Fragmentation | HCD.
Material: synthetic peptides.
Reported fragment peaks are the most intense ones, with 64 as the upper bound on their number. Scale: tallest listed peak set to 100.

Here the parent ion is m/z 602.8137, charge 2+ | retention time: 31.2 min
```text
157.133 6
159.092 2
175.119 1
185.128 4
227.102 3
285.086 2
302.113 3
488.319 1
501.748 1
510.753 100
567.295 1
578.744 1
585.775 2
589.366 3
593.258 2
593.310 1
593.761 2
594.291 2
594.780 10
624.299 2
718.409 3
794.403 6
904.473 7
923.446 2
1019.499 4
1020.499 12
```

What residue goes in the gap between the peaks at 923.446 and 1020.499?
Delta = 97.053; match: proline (P) (residue mass 97.053).

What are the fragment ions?
a2+	157.133
b2+	185.128
internal-PE	227.102
y9-H2O++	501.748
y9++	510.753
y10++	567.295
y5+	624.299
y7+	794.403
y8+	923.446
y9+	1020.499

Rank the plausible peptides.
ALPEGLYAQDK
Match probability: 99%
Competing matches: none

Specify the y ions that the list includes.
y5, y7, y8, y9 and y10.

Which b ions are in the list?
b2.

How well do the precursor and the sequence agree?
Calc. m/z 602.8141, error -0.6 ppm.

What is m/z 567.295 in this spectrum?
Peak at m/z 567.295, assigned y10++: the last 10 residues (LPEGLYAQDK), charge 2+.